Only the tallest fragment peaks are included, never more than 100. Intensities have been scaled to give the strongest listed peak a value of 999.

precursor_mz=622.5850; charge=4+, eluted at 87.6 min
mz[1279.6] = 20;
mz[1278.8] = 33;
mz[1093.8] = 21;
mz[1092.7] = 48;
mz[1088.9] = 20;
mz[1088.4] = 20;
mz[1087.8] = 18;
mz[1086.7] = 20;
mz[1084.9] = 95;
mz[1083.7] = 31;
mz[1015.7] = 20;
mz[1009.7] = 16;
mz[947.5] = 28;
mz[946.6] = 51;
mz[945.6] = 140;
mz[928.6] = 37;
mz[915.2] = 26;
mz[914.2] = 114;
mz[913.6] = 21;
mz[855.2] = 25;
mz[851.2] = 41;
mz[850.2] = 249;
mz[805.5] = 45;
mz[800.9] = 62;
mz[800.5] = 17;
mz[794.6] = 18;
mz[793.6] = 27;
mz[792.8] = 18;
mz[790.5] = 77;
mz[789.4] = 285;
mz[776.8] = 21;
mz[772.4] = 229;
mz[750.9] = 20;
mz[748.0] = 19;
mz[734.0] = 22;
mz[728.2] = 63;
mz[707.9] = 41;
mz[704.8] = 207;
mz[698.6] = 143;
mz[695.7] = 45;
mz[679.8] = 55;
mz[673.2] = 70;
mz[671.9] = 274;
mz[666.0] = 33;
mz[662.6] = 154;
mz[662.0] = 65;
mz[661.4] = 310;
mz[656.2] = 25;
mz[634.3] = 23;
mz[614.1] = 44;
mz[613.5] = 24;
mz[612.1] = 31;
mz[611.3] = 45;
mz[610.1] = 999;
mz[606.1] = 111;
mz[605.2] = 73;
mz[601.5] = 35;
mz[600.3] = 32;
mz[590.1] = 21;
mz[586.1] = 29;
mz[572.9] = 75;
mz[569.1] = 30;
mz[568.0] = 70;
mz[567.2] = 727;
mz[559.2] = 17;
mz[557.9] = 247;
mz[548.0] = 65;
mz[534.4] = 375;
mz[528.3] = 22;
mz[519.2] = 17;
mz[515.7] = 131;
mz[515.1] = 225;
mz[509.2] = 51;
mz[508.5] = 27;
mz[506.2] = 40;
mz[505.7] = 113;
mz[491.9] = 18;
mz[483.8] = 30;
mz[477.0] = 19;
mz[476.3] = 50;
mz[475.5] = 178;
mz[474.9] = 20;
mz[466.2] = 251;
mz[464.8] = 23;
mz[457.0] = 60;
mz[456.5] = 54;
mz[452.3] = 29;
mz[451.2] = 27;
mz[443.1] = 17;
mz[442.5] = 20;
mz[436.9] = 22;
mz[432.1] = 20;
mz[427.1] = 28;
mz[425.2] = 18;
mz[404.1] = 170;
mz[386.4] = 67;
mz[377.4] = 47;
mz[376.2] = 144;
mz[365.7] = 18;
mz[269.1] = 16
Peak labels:
y3 376.2
y3 M+1 377.4
y4 475.5
b7^3+ 515.1
b8^3+ 534.4
b9^3+ 567.2
y5 661.4
b11^3+ 671.9
b6^2+ 698.6
b12^3+ 704.8
b7^2+ or y6-NH3 772.4
y6 789.4
y6 M+1 790.5
b9^2+ 850.2
y12^2+ 913.6
b10^2+ 914.2
y8 945.6
y8 M+1 946.6
y9 1092.7
y9 M+1 1093.8
y10 1278.8
Proposed sequence: (+304.21)-HGYK(+304.21)DWFGVQWVSNR
Posterior probability: 99%
Monoisotopic mass: 2486.3104 Da
Intensity explained: 46%
Backbone bonds with an ion: 9 of 14
Species: Mus musculus
Precursor neutral mass: 2486.311 Da

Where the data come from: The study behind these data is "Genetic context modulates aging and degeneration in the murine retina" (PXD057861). The sample derives from Mus musculus. The enzyme used for digestion was trypsin. How were the spectra acquired? On Orbitrap Eclipse, using CID. MS2 resolution: low (0.5 m/z tolerance).